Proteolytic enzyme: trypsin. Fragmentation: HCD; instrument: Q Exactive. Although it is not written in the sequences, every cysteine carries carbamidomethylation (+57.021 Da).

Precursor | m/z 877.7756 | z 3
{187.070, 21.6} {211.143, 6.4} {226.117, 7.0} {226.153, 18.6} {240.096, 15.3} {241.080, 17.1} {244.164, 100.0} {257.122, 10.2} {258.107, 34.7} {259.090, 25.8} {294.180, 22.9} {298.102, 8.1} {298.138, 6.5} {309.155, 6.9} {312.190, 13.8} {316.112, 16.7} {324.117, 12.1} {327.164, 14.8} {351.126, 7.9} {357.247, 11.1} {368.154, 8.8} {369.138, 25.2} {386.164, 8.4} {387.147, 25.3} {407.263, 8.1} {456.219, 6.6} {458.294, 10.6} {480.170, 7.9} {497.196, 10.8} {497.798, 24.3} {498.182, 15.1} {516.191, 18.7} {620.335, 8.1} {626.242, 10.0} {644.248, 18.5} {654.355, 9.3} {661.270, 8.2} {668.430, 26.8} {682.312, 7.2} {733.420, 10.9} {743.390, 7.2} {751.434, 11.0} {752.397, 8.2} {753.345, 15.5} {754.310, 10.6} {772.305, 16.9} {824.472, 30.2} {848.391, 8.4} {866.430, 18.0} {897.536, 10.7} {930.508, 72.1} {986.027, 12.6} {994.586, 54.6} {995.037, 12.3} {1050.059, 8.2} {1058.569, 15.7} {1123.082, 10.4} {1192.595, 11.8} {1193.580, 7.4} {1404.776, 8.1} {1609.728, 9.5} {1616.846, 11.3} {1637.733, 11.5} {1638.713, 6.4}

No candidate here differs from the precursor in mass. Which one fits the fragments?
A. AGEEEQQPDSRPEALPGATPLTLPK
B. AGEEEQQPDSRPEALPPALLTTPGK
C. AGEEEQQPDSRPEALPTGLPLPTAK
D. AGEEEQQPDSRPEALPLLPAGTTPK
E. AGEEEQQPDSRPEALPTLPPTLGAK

Option A. Tally of matched b and y ions: 17 for A, 13 for B, 13 for C, 14 for D and 13 for E.

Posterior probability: 99%
Peak annotations: int GE at 187.070, int LP at 211.143, int QP at 226.117, y2-H2O+ at 226.153, b3-H2O+ at 240.096, int EE-H2O at 241.080, y2+ at 244.164, int QQ at 257.122, b3+ at 258.107, int EE at 259.090, int TPL-H2O at 294.180, int GEE-H2O at 298.102, int PEA at 298.138, int TPL at 312.190, int GEE at 316.112, int PGAT at 327.164, y3+ at 357.247, int EQQ-H2O at 368.154, b4-H2O+ at 369.138, int EQQ at 386.164, b4+ at 387.147, int PDSR at 456.219, y4+ at 458.294, y10++ at 497.798, b5-H2O+ at 498.182, b5+ at 516.191, b6-H2O+ at 626.242, b6+ at 644.248, y6+ at 668.430, int PDSRPE at 682.312, b7+ at 772.305, y16++ at 824.472, y9+ at 897.536, y18++ at 930.508, y19-NH3++ at 986.027, y10+ at 994.586, y20-NH3++ at 1050.059, y20++ at 1058.569, y21++ at 1123.082, a15+ at 1609.728, b15+ at 1637.733